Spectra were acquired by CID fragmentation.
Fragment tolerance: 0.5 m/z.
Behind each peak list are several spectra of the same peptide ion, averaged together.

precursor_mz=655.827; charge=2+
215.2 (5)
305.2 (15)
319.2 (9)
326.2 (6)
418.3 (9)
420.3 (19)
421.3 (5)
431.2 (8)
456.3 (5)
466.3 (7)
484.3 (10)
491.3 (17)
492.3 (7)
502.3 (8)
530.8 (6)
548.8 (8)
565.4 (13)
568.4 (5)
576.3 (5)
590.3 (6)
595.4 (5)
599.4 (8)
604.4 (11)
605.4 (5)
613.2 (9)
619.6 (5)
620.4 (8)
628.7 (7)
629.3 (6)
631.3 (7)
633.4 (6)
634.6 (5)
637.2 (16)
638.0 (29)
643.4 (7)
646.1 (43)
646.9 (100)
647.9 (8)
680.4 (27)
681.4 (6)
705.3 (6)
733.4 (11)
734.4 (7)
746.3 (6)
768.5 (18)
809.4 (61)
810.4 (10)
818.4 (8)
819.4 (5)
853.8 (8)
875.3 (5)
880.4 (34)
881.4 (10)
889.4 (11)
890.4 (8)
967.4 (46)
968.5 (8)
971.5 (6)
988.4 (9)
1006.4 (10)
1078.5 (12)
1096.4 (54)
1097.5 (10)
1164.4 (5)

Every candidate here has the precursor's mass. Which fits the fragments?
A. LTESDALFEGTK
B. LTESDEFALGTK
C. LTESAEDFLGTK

LTESAEDFLGTK, listed as C.

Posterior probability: 99%
Explained peaks:
ion	m/z
prec-H2O++	646.9
y_7+	809.4
y_10+	1096.4
y_9+	967.4
y_8+	880.4
y_6+	680.4
y_3+	305.2
y_5+	565.4
y_10-H2O+	1078.5
y_10+ M+1	1097.5
b_5-H2O+ or y_9++	484.3
y_8+ M+1	881.4
b_9+	1006.4
y_7+ M+1	810.4
b_9-H2O+	988.4
b_6-H2O+	613.2
y_4+	418.3
y_10++	548.8
b_5+	502.3
y_9+ M+1	968.5
b_4+	431.2
y_11++	599.4
b_6+	631.3
b_3-H2O+	326.2
b_7+	746.3
y_6+ M+1	681.4
b_2+	215.2
b_11+	1164.4
b_8-H2O+	875.3